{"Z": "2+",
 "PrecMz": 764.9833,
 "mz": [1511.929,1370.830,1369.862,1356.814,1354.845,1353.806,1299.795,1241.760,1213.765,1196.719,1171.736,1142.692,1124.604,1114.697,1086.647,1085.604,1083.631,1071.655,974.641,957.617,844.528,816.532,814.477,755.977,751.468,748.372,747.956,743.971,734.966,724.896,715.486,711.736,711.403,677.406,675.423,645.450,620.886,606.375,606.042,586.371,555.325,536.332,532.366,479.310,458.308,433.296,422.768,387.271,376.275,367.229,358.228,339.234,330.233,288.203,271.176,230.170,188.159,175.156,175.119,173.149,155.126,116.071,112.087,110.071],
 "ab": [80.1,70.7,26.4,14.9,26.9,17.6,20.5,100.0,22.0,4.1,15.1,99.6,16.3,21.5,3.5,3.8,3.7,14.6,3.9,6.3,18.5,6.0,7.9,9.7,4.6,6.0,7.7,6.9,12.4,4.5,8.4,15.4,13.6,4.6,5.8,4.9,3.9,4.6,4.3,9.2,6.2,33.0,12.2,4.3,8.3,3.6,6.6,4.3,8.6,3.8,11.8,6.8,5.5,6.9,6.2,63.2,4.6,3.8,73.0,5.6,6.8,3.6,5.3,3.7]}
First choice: (tmt)-QK(tmt)ELNAVIR
Confidence: near certain, 99%
Formula: C62[13C]8H123N17[15N]2O18
Bonds covered: 8 of 8
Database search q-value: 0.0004
Order not shown by the fragments: none
Peak annotations: 1241.760 b7 | 1142.692 b6 | 175.119 y1 | 230.170 cleaved tag | 536.332 b5^2+ | 1354.845 b8 | 1213.765 a7 | 1114.697 a6 | 844.528 b3 | 1171.736 y8 | 1071.655 b5 | 358.228 b1 | 755.977 precursor-18^2+ | 586.371 y8^2+ | 715.486 b2 | 458.308 y4 | 814.477 y7 | 288.203 y2 | 957.617 b4 | 271.176 y2-17 | 555.325 y5-17 | 816.532 a3 | 330.233 a1 | 112.087 imm R-17 | 387.271 y3 | 479.310 b4^2+

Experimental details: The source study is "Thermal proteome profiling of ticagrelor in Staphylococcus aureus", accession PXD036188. Derived from Staphylococcus aureus. The sample: tmt mix: ticagrelor doses and temperatures (2D thermal proteome profiling). Peptides were produced with trypsin as the protease. Data were collected on Q Exactive.